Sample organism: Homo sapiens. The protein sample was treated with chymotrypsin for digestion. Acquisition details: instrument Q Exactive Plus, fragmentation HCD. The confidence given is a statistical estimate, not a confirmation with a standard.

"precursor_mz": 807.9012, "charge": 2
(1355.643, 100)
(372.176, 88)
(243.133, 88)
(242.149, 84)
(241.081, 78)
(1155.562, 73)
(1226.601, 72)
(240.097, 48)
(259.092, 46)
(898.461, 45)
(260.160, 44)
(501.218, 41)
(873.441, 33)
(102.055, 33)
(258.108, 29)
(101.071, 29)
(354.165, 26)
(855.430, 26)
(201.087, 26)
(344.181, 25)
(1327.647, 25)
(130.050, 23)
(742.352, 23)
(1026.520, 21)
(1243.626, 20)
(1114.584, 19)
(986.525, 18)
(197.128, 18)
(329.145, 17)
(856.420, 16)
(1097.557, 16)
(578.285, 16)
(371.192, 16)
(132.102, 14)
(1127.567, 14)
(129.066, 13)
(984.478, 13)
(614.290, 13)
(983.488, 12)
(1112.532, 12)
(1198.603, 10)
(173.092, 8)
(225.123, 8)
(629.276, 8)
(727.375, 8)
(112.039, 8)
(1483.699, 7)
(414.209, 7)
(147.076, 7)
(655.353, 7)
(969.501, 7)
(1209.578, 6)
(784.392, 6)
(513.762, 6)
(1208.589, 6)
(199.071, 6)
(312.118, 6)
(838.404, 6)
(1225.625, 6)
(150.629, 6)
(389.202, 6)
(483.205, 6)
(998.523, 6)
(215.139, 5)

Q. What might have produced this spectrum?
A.
  (ac)-SELEQLRQEAEQL - confident

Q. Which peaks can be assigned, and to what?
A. 132.102 -> y1, 260.160 -> y2, 389.202 -> y3, 873.441 -> y7, 986.525 -> y8, 1114.584 -> y9, 1243.626 -> y10, 130.050 -> b1, 259.092 -> b2, 372.176 -> b3, 501.218 -> b4, 629.276 -> b5, 898.461 -> b7, 1026.520 -> b8, 513.762 -> b8^2, 1155.562 -> b9, 578.285 -> b9^2, 1226.601 -> b10, 1355.643 -> b11, 1483.699 -> b12, 242.149 -> y2-H2O, 243.133 -> y2-NH3, 371.192 -> y3-H2O, 855.430 -> y7-H2O, 856.420 -> y7-NH3, 969.501 -> y8-NH3, 1097.557 -> y9-NH3, 1225.625 -> y10-H2O, 241.081 -> b2-H2O, 354.165 -> b3-H2O, 483.205 -> b4-H2O, 1208.589 -> b10-H2O, 1209.578 -> b10-NH3, 102.055 -> a1, 344.181 -> a3, 998.523 -> a8, 1127.567 -> a9, 1198.603 -> a10, 1327.647 -> a11, 173.092 -> int(EA-CO), 201.087 -> int(EA), 240.097 -> int(EQ-H2O), 258.108 -> int(EQ), 329.145 -> int(QEA), 414.209 -> int(RQE), 101.071 -> immonium Q

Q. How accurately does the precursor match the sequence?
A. m/z (calc) = 807.9021; error = -1.1 ppm.

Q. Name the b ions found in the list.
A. b1, b2, b3, b4, b5, b7, b8, b9, b10, b11 and b12.